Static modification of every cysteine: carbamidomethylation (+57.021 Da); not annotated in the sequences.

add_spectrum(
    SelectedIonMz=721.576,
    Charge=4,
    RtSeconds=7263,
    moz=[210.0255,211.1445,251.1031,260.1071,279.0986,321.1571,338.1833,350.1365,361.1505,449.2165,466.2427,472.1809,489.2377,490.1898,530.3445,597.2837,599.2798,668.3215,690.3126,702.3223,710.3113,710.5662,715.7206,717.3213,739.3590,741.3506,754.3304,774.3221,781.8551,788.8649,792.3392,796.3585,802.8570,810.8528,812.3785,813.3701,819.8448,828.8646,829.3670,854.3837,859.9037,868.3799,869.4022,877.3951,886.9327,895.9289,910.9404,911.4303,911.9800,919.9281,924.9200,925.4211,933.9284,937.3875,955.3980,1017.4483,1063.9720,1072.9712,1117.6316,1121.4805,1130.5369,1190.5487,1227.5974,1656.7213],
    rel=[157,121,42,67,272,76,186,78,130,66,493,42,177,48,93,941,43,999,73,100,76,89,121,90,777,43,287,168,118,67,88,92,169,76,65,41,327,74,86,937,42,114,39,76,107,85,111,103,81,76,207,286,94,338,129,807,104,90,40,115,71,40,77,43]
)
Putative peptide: EGGYTFHYPSKEEMPIYDAAMQYR - very likely, 90%
Modifications: none | Chemical formula: C130H183N31O40S2 | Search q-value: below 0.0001 | Observed mass: 2882.275 Da | Residues the ladder does not order: E1-H7, P9-M14, Y23-R24
Peaks accounted for: int(PI) = 211.14, int(YD-28) = 251.10, int(MQ) = 260.11, int(YD) = 279.10, y(2)-17 = 321.16, y(2) = 338.18, int(YDA) = 350.14, y(3)-17 = 449.22, y(3) = 466.24, int(PIYD) = 489.24, b(5)-18 = 490.19, y(4) = 597.28, y(5) = 668.32, precursor-17(4+) = 717.32, y(6) = 739.36, b(13)-18(2+) = 754.33, b(7)-18 = 774.32, b(7) = 792.34, b(14)-18(2+) = 819.84, b(14)(2+) = 828.86, b(14)(2+) 13C = 829.37, y(7) = 854.38, b(15)-18(2+) = 868.38, b(15)(2+) = 877.40, b(16)-18(2+) = 924.92, b(16)-17(2+) = 925.42, b(16)(2+) = 933.93, b(8)-18 = 937.39, b(8) = 955.40, y(8) = 1017.45, b(18)-18(2+) = 1063.97, b(18)(2+) = 1072.97, b(10)-18 = 1121.48, y(9) = 1130.54, y(10) = 1227.60, b(14) = 1656.72

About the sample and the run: The digest was prepared with trypsin. Instrument of acquisition: Q Exactive.